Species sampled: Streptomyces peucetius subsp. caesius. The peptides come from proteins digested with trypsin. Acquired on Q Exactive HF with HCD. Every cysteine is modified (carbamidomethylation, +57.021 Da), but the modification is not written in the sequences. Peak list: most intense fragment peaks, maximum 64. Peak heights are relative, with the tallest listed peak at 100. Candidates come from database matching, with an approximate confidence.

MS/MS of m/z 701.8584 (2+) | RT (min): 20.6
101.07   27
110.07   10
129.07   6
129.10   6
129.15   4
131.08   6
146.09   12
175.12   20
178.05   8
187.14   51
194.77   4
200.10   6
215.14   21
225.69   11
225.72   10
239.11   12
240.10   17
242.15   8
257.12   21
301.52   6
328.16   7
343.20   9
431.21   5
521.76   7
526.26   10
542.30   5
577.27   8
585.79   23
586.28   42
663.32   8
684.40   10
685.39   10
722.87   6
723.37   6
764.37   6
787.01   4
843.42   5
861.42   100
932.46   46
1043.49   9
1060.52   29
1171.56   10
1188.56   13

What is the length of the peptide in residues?
12 residues long.

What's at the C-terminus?
R = arginine.

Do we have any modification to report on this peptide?
The answer is no.

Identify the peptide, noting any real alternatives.
TLQQAPTHTSYR (prob. 99%)

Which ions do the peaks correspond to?
y7+ = 861.42 | a2+ = 187.14 | y8+ = 932.46 | y10-NH3++ = 586.28 | y9+ = 1060.52 | imm Q = 101.07 | y10-H2O++ = 585.79 | QQ internal = 257.12 | b2+ = 215.14 | y1+ = 175.12 | y10+ = 1188.56 | TH internal = 239.11 | imm H = 110.07 | y4+ = 526.26 | y10-NH3+ = 1171.56 | b3+ = 343.20 | y9-NH3+ = 1043.49 | LQ internal = 242.15 | y5+ = 663.32 | QQA internal = 328.16 | y9-H2O++ = 521.76 | b7-NH3+ = 723.37 | y6+ = 764.37 | QA internal = 200.10 | b5+ = 542.30 | y7++ = 431.21 | y7-H2O+ = 843.42

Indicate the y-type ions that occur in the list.
y1, y4, y5, y6, y7, y8, y9 and y10.

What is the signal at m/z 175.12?
Peak at m/z 175.12, assigned y1+: the last residue (R), charge 1+.